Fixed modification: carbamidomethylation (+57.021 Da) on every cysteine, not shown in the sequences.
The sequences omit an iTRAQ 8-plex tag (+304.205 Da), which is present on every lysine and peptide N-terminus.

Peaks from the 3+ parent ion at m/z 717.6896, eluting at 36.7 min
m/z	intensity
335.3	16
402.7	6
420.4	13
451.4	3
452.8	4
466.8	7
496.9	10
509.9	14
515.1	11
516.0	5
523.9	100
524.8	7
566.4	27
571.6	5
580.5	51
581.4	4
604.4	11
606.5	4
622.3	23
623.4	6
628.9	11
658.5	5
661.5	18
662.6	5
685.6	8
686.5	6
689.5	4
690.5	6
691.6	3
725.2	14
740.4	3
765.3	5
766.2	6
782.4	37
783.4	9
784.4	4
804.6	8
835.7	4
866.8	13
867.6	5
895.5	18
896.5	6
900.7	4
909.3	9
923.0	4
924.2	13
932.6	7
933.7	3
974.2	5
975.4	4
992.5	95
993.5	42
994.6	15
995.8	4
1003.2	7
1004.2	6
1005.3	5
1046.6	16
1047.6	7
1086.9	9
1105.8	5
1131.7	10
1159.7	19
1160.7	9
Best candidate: DRVEQNLPLCGTECR - 99%
Mods: only the fixed ones | Mass error: -2.1 ppm | Bond coverage: 9 of 14 | Protein match: Protein AAR2 homolog (Aar2, A0A0G2K0P7) | Measured neutral mass: 2150.047 Da | Order not fixed by the main ion series: R2-E4, G11-E13, C14-R15
Labelled peaks:
y2+: 335.3
y5+: 622.3
y6+: 782.4
y7+: 895.5
y8+: 992.5
y8++: 496.9
y14++: 866.8
b1+: 420.4
b4+: 804.6
b5+: 932.6
b6+: 1046.6
b6++: 523.9
b7+: 1159.7
b7++: 580.5
b8++: 628.9
b9++: 685.6
b13++: 909.3
y5-H2O+: 604.4
b3-NH3+: 658.5
y5+ M+1: 623.4
y6+ M+1: 783.4
y7+ M+1: 896.5
b5+ M+1: 933.7
y8+ M+1: 993.5
b6+ M+1: 1047.6
b7+ M+1: 1160.7

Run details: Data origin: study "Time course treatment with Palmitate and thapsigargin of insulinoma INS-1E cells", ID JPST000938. Organism(s): Rattus rattus. Conditions of this sample: material: INS-1E insulinoma cells; strain: INS-1E. The protease here was trypsin. Setup: LTQ Orbitrap Velos, CID. The fragment scans are low resolution (about ±0.5 m/z).